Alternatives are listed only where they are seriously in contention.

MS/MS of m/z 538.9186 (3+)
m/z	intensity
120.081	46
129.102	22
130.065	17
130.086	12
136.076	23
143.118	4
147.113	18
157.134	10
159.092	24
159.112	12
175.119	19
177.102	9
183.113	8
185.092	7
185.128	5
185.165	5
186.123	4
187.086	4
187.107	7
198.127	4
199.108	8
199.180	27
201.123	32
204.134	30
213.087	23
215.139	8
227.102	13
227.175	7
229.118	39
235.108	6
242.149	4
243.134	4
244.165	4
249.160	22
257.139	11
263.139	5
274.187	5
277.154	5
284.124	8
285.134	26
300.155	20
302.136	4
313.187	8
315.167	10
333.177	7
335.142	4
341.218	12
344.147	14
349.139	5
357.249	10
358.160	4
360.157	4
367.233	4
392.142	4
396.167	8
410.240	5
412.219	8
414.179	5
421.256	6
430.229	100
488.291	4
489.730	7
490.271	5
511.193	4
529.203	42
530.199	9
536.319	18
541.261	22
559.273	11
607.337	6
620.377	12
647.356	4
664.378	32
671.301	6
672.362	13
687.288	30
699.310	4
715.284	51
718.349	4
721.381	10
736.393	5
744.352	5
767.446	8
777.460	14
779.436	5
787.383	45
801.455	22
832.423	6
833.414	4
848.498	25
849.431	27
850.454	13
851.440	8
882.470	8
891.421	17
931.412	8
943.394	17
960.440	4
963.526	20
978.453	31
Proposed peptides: {"HFEDWIDLEPEGK": "99%"}
Elemental formula: C74H103N17O24; Mass error: -1.4 ppm; Explained intensity: 43%; Cleavages seen: 11 of 12; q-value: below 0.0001; Protein match: Protein kinase C epsilon type (Prkce, P16054); Protein's organism: Mus musculus; Measured neutral mass: 1613.734 Da
Interpreted peaks: [(120.081, "immonium F"), (129.102, "y1-H2O"), (130.086, "y1-NH3"), (147.113, "y1"), (159.092, "immonium W"), (186.123, "y2-H2O"), (187.107, "y2-NH3"), (204.134, "y2"), (257.139, "a2"), (284.124, "internal-PEG"), (285.134, "b2"), (315.167, "y3-H2O"), (333.177, "y3"), (349.139, "b5-H2O^2"), (358.160, "internal-DLE"), (392.142, "internal-FED"), (396.167, "b3-H2O"), (412.219, "y4-H2O"), (414.179, "b3"), (430.229, "y4"), (511.193, "b4-H2O"), (529.203, "b4"), (541.261, "y5-H2O"), (559.273, "y5"), (672.362, "y6"), (687.288, "a5"), (715.284, "b5"), (787.383, "y7"), (943.394, "b7")]
Likely interfering peptide: LDALQTFIR/2 at m/z 538.81, with y1 175.119, b2 229.118, b3 300.155, y4 536.319, y5 664.378, y6 777.460, y7 848.498, y8 963.526

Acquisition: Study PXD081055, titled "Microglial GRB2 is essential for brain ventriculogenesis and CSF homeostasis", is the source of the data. Sample origin: Mus musculus. Whole brain lysed in RIPA, reduced, alkylated, chloroform/methanol precipitated, LysC/trypsin digested, C18 desalted; nanoLC (nanoACQUITY C18, 180 min gradient) on Q Exactive Plus, data-dependent top-20 HCD, label-free quantification. Digestion: trypsin. Setup: Q Exactive Plus, HCD.